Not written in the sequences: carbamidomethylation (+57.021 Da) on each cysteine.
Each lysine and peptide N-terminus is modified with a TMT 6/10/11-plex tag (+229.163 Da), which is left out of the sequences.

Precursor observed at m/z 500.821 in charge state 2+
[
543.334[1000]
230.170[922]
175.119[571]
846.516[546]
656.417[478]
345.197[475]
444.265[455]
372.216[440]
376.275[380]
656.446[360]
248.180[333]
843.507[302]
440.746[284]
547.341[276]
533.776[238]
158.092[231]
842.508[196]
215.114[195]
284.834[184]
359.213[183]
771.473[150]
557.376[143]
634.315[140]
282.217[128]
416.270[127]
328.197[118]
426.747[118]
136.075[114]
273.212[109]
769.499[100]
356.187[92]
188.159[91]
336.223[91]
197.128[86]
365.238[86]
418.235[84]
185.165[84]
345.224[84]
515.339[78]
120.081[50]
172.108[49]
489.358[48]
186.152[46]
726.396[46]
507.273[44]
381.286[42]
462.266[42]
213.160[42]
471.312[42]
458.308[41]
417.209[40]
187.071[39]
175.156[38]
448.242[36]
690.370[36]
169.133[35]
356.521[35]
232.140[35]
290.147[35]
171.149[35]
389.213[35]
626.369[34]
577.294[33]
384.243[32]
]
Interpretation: DVVILGR
Confidence in the match: confident
Chemical formula: C42[13C]4H82N11[15N]O12
Intensity explained: 50%
Backbone bonds with an ion: 6 of 6
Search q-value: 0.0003
Source protein: Protein O-GlcNAcase (OGA, O60502)
Residues: 908-914
Order taken from the database: none
Annotated peaks: [(175.119, "y1"), (232.140, "y2"), (345.224, "y3"), (458.308, "y4"), (557.376, "y5"), (656.446, "y6"), (345.197, "b1"), (444.265, "b2"), (543.334, "b3"), (656.417, "b4"), (769.499, "b5"), (158.092, "y1-NH3"), (215.114, "y2-NH3"), (328.197, "y3-NH3"), (416.270, "a2"), (515.339, "a3"), (185.165, "internal-VI-CO"), (213.160, "internal-VI"), (230.170, "cleaved tag")]

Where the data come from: The sample originates from Homo sapiens. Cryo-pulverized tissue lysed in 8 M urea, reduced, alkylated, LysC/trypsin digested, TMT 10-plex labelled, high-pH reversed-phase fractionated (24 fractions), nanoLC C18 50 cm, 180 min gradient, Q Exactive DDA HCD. Sample details: material: lung tissue; clinical group: never-smoker lung adenocarcinoma without EGFR or ALK alteration; extract: tryptic peptides, high-pH reversed-phase fraction, global proteome; fraction: 21. The protease here was trypsin. The mass spectrometer used was Q Exactive, with HCD as the fragmentation method.